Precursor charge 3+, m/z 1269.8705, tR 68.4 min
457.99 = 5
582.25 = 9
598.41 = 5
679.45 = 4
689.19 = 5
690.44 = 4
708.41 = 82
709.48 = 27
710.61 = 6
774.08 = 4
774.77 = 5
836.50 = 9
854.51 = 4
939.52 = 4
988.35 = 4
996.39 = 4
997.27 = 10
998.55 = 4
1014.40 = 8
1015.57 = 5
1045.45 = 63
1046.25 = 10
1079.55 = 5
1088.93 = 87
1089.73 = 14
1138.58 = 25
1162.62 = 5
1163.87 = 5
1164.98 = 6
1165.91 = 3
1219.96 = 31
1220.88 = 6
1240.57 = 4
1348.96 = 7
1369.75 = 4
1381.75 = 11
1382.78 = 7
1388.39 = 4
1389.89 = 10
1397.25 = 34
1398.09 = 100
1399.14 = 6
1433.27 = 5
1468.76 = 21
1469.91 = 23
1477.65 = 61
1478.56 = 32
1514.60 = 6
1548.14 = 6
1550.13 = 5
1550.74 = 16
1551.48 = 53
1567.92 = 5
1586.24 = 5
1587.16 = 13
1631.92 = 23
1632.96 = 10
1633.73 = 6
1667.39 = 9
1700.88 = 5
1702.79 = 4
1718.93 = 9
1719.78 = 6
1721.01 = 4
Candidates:
1. EGEC[+57.0215]C[+57.0215]AFC[+57.0215]PEEYVSPN[+0.9840]SEDVGVEGPKGDPGPQGPR [0.75]
2. EGEC[+57.0215]C[+57.0215]AFC[+57.0215]PEEYVSPNSEDVGVEGPKGDPGPQGPR with an M+1 precursor [0.10]
Precursor neutral mass: 3806.590 Da
Peaks accounted for (best match):
y7	708.41
y12(2+)	582.25
y20(2+)	997.27
y21(2+)	1045.45
y23(2+)	1138.58
y24(2+)	1219.96
y27(2+)	1398.09
y28(2+)	1477.65
y29(2+)	1551.48
y30(2+)	1587.16
b7	854.51
b8	1014.40
b10	1240.57
b11	1369.75
b13	1631.92
b14	1718.93
b28(2+)	1550.74
y20-18(2+)	988.35
y28-18(2+)	1468.76
b7-18	836.50
b14-18	1700.88
a6	679.45
y22(2+) or y11-17	1088.93
y7 M+1	709.48
b8 M+1	1015.57
b13 M+1	1632.96
b14 M+1	1719.78

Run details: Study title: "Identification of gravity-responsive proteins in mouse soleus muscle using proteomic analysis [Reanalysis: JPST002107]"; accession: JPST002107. The sample comes from Mus musculus. Enzymatic digestion was performed using trypsin. Instrument: LTQ Orbitrap Elite, CID. Expect fragment mass errors of up to 0.5 m/z.